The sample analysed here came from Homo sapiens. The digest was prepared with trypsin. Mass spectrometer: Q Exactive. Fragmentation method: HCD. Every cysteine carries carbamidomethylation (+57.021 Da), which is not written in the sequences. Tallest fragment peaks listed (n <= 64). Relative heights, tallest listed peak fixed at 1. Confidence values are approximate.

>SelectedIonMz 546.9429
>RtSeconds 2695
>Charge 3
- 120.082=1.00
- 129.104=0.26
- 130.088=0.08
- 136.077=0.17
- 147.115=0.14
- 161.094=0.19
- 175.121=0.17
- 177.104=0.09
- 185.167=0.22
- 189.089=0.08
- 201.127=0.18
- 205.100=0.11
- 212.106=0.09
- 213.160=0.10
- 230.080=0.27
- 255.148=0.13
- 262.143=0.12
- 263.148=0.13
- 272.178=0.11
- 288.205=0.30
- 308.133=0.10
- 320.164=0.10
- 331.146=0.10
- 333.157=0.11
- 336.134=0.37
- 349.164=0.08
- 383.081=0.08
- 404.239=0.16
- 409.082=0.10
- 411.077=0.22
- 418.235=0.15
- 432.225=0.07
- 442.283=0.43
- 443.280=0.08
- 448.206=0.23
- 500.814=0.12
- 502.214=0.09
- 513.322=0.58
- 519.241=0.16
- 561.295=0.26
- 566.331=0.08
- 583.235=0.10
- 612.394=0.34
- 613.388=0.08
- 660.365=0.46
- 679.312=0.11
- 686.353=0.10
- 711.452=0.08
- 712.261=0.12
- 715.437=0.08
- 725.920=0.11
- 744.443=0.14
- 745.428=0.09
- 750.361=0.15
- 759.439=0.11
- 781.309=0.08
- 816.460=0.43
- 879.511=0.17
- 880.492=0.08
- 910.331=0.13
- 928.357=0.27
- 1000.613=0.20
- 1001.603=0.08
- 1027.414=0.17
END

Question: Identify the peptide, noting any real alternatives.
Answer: DHCGIESEVVAGIPR - almost certain

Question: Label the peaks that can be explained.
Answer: 175.121: y1, 272.178: y2, 442.283: y4, 513.322: y5, 612.394: y6, 711.452: y7, 583.235: b5, 928.357: b8, 1027.414: b9, 255.148: y2-NH3, 781.309: b7-H2O, 910.331: b8-H2O, 331.146: internal CGI

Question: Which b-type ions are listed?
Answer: b5, b8 and b9.

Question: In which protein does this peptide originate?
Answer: Cathepsin B (CTSB, P07858), residues 317 to 331.